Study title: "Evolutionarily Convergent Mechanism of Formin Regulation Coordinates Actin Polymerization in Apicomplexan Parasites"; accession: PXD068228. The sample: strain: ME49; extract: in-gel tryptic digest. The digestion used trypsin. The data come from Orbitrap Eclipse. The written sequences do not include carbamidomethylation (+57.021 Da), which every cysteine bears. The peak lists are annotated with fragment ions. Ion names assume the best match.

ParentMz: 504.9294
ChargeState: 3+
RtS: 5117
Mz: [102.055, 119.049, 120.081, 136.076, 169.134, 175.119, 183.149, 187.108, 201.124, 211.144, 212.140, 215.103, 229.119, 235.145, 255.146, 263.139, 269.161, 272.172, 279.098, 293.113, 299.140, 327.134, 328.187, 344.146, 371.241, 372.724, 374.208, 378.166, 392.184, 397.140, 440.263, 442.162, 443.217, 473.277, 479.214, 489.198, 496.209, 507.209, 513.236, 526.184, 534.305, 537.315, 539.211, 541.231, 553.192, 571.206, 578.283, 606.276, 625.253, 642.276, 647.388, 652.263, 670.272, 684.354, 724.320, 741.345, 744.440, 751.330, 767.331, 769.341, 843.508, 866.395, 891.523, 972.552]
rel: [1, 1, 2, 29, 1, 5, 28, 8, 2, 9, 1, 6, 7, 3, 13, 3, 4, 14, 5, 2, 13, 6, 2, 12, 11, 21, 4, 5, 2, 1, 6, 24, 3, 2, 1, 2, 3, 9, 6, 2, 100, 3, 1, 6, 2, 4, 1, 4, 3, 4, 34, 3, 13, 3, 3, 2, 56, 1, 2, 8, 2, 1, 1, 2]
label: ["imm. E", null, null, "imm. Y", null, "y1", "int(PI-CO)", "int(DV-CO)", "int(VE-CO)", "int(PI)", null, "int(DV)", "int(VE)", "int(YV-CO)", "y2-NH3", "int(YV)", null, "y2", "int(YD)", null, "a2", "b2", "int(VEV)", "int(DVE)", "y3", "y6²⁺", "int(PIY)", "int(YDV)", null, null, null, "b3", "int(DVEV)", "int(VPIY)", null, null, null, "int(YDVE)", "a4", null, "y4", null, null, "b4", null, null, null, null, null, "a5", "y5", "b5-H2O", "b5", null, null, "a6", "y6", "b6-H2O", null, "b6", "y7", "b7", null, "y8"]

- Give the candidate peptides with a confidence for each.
  1. YYDVEVPIYVPR | 99%